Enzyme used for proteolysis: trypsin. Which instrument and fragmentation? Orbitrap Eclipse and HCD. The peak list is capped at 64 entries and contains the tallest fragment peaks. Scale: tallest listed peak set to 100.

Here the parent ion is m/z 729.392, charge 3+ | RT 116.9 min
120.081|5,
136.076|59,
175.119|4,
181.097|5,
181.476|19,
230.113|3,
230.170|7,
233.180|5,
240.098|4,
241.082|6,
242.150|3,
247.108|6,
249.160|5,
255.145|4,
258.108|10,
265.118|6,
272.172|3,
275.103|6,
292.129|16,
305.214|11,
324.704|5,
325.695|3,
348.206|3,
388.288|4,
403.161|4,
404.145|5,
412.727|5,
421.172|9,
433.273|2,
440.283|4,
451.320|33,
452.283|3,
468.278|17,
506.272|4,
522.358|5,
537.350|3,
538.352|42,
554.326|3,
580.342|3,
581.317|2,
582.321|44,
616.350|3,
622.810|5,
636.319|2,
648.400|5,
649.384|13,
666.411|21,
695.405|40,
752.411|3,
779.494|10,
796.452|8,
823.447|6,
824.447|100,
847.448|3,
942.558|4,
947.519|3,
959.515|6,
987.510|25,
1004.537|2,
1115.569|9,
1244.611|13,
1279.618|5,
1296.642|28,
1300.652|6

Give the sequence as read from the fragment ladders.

The precursor sits at m/z 729.392 with charge 3+, so the neutral mass is 2185.154 Da.

y ladder as read from the C-terminus, with water plus a proton (19.018) as the base:
y1 451.320: +432.302 = K(+304.21)
y2 538.352: +87.032 = S
y3 666.411: +128.059 = Q
y4 779.494: +113.083 = L/I
y5 942.558: +163.064 = Y
MH+ minus the last y ion: 1243.60 = a gap that this step does not resolve

The b series is read from the N-terminus and starts from a proton (1.007):
b1 468.278: +467.271 = Y with the terminal +304.21
b2 582.321: +114.043 = N
b3 695.405: +113.084 = L/I
b4 824.447: +129.042 = E
b5 987.510: +163.063 = Y
b6 1115.569: +128.059 = Q
b7 1244.611: +129.042 = E

The peptide [+304.2071]-YNIEYQEYLQSK[+304.2071] is the match, with a theoretical mass of 2185.155 Da. These steps cannot tell L from I.

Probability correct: 0.99
Fragment annotation: imm Y = 136.076, QE-CO internal = 230.113, QE-H2O internal = 240.098, LQ internal = 242.150, QE internal = 258.108, YQ internal = 292.129, whole tag = 305.214, y3-H2O(2+) = 324.704, EYQ-H2O internal = 403.161, EYQ internal = 421.172, a1 = 440.283, y1 = 451.320, b1 = 468.278, y2 = 538.352, a2 = 554.326, b2 = 582.321, y3-H2O = 648.400, y3-NH3 = 649.384, y3 = 666.411, b3 = 695.405, y4 = 779.494, a4 = 796.452, b4 = 824.447, y5 = 942.558, a5 = 959.515, b5 = 987.510, b6 = 1115.569, b7 = 1244.611